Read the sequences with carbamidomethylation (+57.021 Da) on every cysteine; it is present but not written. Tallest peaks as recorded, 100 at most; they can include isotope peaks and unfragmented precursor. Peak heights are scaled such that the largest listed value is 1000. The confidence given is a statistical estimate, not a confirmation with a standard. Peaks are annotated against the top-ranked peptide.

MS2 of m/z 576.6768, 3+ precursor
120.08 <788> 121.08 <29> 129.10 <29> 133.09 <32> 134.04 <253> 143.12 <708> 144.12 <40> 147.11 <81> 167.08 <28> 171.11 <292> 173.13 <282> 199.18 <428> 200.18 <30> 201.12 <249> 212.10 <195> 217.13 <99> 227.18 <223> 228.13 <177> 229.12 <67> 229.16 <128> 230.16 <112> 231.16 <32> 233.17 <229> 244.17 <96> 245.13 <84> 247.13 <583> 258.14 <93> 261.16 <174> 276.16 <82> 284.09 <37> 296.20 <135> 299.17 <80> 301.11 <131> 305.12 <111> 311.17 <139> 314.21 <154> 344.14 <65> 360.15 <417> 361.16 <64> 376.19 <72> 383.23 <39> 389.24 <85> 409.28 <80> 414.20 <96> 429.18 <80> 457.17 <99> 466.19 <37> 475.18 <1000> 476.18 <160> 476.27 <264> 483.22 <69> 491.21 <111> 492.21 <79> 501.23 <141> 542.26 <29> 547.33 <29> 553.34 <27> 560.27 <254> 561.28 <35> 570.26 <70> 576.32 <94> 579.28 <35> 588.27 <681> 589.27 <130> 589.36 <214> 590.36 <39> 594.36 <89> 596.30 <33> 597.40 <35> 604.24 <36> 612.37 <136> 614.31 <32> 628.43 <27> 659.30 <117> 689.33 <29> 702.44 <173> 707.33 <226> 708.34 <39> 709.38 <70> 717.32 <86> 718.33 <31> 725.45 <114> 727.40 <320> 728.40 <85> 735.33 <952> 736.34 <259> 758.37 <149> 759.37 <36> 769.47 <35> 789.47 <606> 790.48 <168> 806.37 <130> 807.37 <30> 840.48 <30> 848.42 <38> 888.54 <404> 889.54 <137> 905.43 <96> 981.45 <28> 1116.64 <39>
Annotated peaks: y1 +K = 147.11 | y2 +E = 276.16 | y3 +L = 389.24 | y4 +S = 476.27 | y5 +L = 589.36 | y6 +L = 702.44 | y7 +S = 789.47 | y8 +V = 888.54 | y10 +DI = 1116.64 | b2 +II = 227.18 | b3 +S = 314.21 | b6 +IGQ = 612.37 | b7 +D = 727.40 | b8 +I = 840.48 | y1-H2O = 129.10 | y2-H2O = 258.14 | b3-H2O = 296.20 | b4-H2O = 409.28 | b6-H2O = 594.36 | a2 = 199.18 | int IGQ = 299.17 | int GQD = 301.11 | int IGQD = 414.20 | a2 iso1 = 200.18 | y5 iso1 = 590.36 | b7 iso1 = 728.40 | y7 iso1 = 790.48 | y8 iso1 = 889.54
Potential peptides:
1. IISIGQDIVSLLSLEK [very strong]
Monoisotopic mass: 1727.0081 Da
Explained intensity: 28%
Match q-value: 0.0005
Protein: Myosin light chain kinase, smooth muscle (PSYICH_LOCUS3362, A0A9P0G9M1)
Organism: Psylliodes chrysocephalus
Measured neutral mass: 1727.009 Da
Residues the ladder does not order: I4-Q6

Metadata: Derived from Psylliodes chrysocephalus. The sample: material: whole body, adult females (pool of 4). The proteins were cleaved with trypsin. The peptide ions were fragmented by HCD; the mass spectrometer was Q Exactive.